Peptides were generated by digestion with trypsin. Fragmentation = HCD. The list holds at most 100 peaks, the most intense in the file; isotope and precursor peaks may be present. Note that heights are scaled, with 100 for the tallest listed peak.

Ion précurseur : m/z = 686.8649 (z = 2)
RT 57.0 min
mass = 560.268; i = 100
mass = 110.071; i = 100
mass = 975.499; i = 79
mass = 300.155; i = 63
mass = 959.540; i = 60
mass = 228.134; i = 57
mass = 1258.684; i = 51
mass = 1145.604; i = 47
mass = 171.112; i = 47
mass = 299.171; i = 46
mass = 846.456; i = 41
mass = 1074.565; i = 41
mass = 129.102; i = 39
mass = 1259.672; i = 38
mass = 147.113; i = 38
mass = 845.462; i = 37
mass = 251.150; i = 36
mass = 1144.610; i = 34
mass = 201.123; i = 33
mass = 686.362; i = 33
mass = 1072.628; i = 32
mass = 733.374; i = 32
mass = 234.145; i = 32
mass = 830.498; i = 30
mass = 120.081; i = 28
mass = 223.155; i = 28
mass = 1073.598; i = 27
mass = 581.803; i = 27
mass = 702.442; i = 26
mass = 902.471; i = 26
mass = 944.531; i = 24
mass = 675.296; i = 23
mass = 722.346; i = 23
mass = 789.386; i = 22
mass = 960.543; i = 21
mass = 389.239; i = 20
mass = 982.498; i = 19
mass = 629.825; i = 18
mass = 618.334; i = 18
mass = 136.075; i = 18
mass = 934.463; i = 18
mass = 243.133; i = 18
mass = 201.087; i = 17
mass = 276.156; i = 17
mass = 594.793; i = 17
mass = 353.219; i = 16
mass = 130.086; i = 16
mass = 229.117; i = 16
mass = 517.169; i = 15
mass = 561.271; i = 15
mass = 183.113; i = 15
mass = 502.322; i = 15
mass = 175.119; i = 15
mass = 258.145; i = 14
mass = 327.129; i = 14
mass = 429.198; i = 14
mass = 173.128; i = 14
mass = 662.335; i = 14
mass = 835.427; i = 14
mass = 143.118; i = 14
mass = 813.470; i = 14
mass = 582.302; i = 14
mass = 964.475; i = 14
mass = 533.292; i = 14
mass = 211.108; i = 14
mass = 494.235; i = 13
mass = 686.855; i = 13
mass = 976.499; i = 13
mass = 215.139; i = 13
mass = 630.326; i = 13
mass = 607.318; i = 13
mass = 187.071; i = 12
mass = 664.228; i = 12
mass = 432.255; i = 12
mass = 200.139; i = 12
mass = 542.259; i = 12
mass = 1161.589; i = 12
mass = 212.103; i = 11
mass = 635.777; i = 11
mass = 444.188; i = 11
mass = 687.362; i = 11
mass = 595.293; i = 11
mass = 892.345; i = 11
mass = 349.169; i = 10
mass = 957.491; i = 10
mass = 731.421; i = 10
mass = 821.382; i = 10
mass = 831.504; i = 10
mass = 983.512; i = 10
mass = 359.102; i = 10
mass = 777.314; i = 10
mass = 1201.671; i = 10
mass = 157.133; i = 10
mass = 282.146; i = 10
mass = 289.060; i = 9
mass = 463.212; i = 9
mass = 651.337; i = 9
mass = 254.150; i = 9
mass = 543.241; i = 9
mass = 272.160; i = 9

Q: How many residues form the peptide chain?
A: The peptide has 13 residues.

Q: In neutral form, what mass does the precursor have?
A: Evaluating 2 × (m/z − 1.00728) gives 1371.715 Da.

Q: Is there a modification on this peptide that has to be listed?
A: No.

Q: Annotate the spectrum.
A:
ion	m/z
y1 +K	147.113
y2 +E	276.156
y3 +L	389.239
y5 +GS	533.292
y6 +E	662.335
y7 +A	733.374
y8 +L	846.456
y9 +E	975.499
y10 +V	1074.565
y11 +A	1145.604
b2 +IN	228.134
b3 +A	299.171
y1-H2O	129.102
y1-NH3	130.086
y2-H2O	258.145
y9-H2O	957.491
b2-NH3	211.108
b3-NH3	282.146
a2	200.139
internal AVE	300.155
y9 isotope	976.499

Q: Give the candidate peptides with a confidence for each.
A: INAVELAEGSLEK
Certainty: probable
Other candidates: -

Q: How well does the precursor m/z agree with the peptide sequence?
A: The calculated m/z equals 686.8696; accordingly, the error equals -6.8 ppm.